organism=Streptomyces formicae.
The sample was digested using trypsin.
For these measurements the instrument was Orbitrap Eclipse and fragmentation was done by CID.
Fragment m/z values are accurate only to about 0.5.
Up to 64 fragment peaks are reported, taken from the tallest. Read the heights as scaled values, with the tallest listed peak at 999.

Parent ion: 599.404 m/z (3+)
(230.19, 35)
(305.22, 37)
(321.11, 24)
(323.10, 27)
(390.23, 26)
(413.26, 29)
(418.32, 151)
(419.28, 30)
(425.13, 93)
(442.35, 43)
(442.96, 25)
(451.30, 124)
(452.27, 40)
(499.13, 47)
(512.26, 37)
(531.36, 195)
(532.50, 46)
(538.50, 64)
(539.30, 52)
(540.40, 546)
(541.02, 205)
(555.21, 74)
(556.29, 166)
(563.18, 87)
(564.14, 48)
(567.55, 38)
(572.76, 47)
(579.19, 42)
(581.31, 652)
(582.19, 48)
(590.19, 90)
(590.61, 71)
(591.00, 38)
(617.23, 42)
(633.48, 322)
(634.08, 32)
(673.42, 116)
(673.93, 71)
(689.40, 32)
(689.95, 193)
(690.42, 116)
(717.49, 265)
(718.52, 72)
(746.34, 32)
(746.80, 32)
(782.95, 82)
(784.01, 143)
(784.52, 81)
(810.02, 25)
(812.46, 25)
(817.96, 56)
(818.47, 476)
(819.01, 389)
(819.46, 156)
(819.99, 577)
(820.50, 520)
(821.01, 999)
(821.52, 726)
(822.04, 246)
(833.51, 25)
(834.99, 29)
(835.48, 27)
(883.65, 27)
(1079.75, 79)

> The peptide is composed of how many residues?
7 residues in total.

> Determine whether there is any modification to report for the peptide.
Yes. Modification list: a TMTpro tag on the N-terminus, a TMTpro tag on K6 and a TMTpro tag on K7.

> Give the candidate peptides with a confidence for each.
[+304.2071]-LLWPVK[+304.2071]K[+304.2071]
Probability correct: 0.99
Other contenders: none

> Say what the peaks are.
a1 (390.23); b1 (418.32); b1 13C (419.28); y1 (451.30); y1 13C (452.27); b2 (531.36); b2 13C (532.50); y4++ (540.40); y5++ (633.48); b6++ (673.42); a3 (689.40); y6++ (689.95); b3 (717.49); b3 13C (718.52); y2 (883.65); y4 (1079.75)